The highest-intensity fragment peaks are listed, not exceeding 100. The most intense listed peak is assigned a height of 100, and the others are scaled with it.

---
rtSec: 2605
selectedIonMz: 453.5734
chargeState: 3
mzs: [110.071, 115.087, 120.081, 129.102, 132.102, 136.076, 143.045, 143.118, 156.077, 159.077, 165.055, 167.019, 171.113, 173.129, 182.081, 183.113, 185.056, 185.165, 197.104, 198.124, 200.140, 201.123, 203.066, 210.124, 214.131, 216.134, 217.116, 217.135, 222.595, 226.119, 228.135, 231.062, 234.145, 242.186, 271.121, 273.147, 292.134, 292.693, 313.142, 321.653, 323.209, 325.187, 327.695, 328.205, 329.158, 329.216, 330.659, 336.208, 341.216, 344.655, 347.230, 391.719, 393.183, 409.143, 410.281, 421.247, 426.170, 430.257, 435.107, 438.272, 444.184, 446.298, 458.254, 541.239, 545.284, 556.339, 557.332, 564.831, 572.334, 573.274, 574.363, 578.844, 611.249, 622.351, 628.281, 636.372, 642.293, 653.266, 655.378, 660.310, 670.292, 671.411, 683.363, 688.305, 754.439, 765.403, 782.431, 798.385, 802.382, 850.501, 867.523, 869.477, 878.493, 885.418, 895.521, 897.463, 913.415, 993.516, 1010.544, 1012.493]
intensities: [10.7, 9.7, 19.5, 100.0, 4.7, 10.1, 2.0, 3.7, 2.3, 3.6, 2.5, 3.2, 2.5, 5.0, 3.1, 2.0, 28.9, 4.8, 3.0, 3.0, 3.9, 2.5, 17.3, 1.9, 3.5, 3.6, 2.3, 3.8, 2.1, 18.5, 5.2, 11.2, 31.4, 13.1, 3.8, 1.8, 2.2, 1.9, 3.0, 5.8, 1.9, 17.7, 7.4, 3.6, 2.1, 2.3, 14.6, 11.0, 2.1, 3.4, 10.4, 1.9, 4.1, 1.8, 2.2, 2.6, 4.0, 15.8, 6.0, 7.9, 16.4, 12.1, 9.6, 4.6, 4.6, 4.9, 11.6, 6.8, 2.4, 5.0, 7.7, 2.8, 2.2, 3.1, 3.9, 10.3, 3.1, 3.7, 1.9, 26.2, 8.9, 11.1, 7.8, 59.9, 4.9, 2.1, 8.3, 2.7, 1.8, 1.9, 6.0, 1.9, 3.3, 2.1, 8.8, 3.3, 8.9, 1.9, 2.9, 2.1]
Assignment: DDGRPFPQVIKS
Confidence in the match: 99%
Error: -0.5 ppm; Matched intensity: 45%; Backbone bonds with an ion: 9 of 11; Protein match: Fructose-bisphosphate aldolase A (ALDOA, P04075); Residues: 89-100; Species: Homo sapiens; Measured neutral mass: 1357.698 Da
Fragment ions:
immonium F 120.081
a2 203.066
y2-H2O 216.134
y2-NH3 217.116
b4^2+ 222.595
b2 231.062
y2 234.145
b5^2+ 271.121
PQV internal 325.187
y6-NH3^2+ 327.695
DGR internal 329.158
y3-H2O 329.216
y6^2+ 336.208
b6^2+ 344.655
y3 347.230
b7^2+ 393.183
b4-H2O 426.170
PQVI internal 438.272
b4 444.184
y4 446.298
GRPF internal 458.254
b5 541.239
y5-NH3 557.332
y10^2+ 564.831
y5 574.363
y11^2+ 622.351
a6 660.310
b6-H2O 670.292
y6 671.411
b6 688.305
a8 885.418
b8 913.415
b9 1012.493

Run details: Organisms in this study: Escherichia coli and Homo sapiens. Conditions of this sample: strain: A549; material: cells. No digest: the peptides were measured without adding a protease. Instrument: Orbitrap Exploris 480, HCD.